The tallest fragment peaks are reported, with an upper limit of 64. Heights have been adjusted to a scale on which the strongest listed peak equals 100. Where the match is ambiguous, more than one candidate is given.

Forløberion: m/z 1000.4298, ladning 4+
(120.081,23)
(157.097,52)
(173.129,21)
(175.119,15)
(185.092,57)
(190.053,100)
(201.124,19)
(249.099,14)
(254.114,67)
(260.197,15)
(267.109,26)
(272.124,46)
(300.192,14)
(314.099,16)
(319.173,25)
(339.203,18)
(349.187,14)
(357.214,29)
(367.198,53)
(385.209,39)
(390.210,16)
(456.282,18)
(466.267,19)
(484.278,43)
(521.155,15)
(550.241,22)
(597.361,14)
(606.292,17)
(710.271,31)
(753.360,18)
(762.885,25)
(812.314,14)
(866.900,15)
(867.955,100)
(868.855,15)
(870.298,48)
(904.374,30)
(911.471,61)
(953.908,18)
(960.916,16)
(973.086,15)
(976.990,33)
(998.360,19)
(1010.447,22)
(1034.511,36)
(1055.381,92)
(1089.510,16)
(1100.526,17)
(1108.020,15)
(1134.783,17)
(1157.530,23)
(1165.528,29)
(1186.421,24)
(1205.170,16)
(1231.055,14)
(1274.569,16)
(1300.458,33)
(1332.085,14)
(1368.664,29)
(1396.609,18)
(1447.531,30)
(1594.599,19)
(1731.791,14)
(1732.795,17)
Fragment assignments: 175.119 is y1+ | 319.173 is y3+ | 390.210 is y4+ | 550.241 is y5+ | 710.271 is y6+ | 870.298 is y7+ | 998.360 is y8+ | 1055.381 is y9+ | 1186.421 is y10+ | 1300.458 is y11+ | 1447.531 is y12+ | 1594.599 is y13+ | 1205.170 is y31+++ | 185.092 is b2+ | 272.124 is b3+ | 385.209 is b4+ | 484.278 is b5+ | 597.361 is b6+ | 1100.526 is b11+ | 267.109 is y5-NH3++ | 254.114 is b3-H2O+ | 367.198 is b4-H2O+ | 466.267 is b5-H2O+ | 157.097 is a2+ | 357.214 is a4+ | 456.282 is a5+ | 173.129 is int SI-CO | 201.124 is int SI | 300.192 is int SIV | 120.081 is imm(F)
Sequence: SPSIVLADADMEHAVEQC(cam)HEALFFNMGQC(cam)C(cam)C(cam)AGSR as its M+1 isotope, probability 90%
Mods: carbamidomethylation on C18, carbamidomethylation on C29, carbamidomethylation on C30 and carbamidomethylation on C31 | Elemental formula: C164H253N49O56S6 | Theoretical neutral mass: 3996.6780 Da | Matched intensity: 53% | Backbone bonds with an ion: 18 of 34 | Source protein: Aldehyde dehydrogenase X, mitochondrial (ALDH1B1, P30837) | Residues: 290-324 | Order taken from the database: S1-P2, A7-M11, E12-L22, G33-S34

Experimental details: Taxonomy: Homo sapiens. Proteins were cut into peptides with trypsin. Ions fragmented via HCD.